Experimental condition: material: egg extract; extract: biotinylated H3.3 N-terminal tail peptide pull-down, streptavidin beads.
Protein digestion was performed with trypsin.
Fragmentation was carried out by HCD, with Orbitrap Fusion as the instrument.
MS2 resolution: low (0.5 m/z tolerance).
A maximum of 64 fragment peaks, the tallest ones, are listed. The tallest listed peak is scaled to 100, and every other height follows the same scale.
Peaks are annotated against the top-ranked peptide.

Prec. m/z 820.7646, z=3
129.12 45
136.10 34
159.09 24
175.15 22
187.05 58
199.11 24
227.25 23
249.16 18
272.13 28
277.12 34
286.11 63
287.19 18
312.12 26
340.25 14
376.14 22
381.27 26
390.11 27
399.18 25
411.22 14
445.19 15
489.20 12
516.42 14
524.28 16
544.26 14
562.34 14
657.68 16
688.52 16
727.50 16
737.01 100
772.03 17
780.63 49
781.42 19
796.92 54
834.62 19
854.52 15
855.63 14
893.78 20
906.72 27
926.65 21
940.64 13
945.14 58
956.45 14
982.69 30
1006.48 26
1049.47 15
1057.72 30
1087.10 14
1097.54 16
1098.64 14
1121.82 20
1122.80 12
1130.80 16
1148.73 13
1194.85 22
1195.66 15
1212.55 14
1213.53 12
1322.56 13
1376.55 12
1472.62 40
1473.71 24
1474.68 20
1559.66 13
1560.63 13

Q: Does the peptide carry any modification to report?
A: Modifications to report: none.

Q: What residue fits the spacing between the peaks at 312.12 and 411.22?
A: The match is valine (V): gap 99.10, residue mass 99.07.

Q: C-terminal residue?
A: Arginine (R)

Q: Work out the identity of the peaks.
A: y1 +R (175.15) | y2 +H (312.12) | y3 +V (411.22) | y4 +L (524.28) | y7 +QSD (854.52) | y9 +NE (1097.54) | y10 +D (1212.55) | y11²⁺ +Y (688.52) | y12 +P (1472.62) | y12²⁺ (737.01) | y13 +S (1559.66) | y13²⁺ (780.63) | y15²⁺ +IL (893.78) | b2 +SV (187.05) | b3 +V (286.11) | b4 +L (399.18) | b5 +Y (562.34) | b4-H2O (381.27) | b5-H2O (544.26) | a2 (159.09) | Y immonium (136.10) | y9 iso1 (1098.64) | y10 iso1 (1213.53) | y12 iso1 (1473.71) | y13 iso1 (1560.63)

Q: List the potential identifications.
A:
- SVVLYIILSPYDNEQSDLVHR, 0.99

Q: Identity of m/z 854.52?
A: m/z 854.52 is identified as y7, representing the last 7 residues (QSDLVHR), charge 1+.

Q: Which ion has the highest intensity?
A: m/z 737.01 is identified as y12²⁺, representing the last 12 residues (PYDNEQSDLVHR), charge 2+.

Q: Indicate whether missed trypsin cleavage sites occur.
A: Missed sites: 0.

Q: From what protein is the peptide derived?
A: 26S proteasome non-ATPase regulatory subunit 12 (XELAEV_18044260mg, A0A974BYQ1), residues 268 to 288 (not unique: other genes encoding it, 1).